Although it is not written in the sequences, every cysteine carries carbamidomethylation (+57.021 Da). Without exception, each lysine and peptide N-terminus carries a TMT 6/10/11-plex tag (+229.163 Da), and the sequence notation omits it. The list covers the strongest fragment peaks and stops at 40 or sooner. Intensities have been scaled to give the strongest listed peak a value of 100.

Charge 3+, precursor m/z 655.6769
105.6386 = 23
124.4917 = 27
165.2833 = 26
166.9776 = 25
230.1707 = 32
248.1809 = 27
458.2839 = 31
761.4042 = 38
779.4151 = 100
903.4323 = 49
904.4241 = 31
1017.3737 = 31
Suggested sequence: IDFSSIAVPGTSSGQNR
Match probability: 60%
Precursor neutral mass: 1964.009 Da
What each peak is: y9 (903.4323); b2 (458.2839); b5 (779.4151); b5-H2O (761.4042); intact tag (230.1707)

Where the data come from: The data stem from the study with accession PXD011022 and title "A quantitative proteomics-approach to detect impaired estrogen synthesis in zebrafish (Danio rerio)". The sample material stems from Danio rerio. The enzyme used for digestion was trypsin. Mass spectrometer used: Q Exactive.